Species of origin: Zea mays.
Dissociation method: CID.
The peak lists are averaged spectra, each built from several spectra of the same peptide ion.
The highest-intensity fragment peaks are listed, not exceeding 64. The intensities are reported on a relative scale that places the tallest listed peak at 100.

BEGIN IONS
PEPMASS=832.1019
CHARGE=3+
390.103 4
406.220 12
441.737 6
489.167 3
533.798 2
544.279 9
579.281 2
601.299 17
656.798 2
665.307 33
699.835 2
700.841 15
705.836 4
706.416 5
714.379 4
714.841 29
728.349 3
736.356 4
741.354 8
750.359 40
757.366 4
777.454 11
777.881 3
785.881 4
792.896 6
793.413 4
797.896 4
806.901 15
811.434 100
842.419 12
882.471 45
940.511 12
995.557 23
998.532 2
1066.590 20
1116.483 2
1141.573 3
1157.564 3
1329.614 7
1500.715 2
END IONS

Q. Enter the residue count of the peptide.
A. 24 residues.

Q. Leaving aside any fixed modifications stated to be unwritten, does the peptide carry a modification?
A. Yes. To be listed: carbamidomethylation on C11.

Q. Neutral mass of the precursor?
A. With 1.00728 as the proton mass, (m/z − 1.00728) × 3 = 2493.284 Da.

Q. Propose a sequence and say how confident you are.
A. TLAAVHLAYGC(+57.02)GDVALAPLGPNWK - 0.99

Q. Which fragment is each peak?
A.
811.434	y7
882.471	y8
750.359	b15^2
665.307	b13^2
714.841	b14^2
995.557	y9
1066.590	y10
601.299	y5
806.901	b16^2
842.419	b17^2
406.220	y7^2
940.511	b9
777.454	b8
544.279	y4
741.354	b15-H2O^2
1329.614	b13
441.737	y8^2
706.416	b7
714.379	y6
705.836	b14-H2O^2
390.103	int. GC(+57.02)GD
797.896	b16-H2O^2
777.881	y15^2
1157.564	b11
579.281	b11^2
533.798	y10^2

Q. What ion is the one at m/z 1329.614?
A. The m/z 1329.614 peak is b13, meaning the first 13 residues (TLAAVHLAYGCGD), charge 1+.

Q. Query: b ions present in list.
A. b7, b8, b9, b11, b13, b14, b15, b16 and b17.